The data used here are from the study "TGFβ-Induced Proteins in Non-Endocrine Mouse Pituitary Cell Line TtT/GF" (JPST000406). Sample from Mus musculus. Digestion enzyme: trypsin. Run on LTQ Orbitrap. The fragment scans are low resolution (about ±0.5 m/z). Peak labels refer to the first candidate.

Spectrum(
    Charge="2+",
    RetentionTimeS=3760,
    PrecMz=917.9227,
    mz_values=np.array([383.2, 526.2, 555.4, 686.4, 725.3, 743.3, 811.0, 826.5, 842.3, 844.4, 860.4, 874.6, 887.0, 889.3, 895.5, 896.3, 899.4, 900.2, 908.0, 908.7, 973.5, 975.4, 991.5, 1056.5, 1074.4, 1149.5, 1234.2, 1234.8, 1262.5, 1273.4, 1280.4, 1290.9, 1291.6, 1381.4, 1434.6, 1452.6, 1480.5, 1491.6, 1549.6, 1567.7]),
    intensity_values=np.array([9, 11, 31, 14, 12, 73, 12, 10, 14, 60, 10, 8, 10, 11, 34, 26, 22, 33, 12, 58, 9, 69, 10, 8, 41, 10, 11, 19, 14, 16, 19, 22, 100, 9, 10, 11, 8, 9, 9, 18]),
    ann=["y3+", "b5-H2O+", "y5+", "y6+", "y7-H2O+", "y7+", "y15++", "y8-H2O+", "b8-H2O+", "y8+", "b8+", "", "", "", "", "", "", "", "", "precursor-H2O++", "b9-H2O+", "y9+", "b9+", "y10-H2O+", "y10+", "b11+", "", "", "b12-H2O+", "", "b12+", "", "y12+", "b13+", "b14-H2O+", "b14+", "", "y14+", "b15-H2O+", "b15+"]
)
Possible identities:
  ITESIGC(+57.02)VMTGMTADSR(+6.02) (prob. 99%)
Modifications: carbamidomethylation on C7 and a heavy SILAC label on R17
Chemical formula: C66[13C]6H125N21O28S3
Monoisotopic mass: 1833.8366 Da
Precursor mass error: -3.2 ppm
Matched intensity: 74%
Precursor neutral mass: 1833.831 Da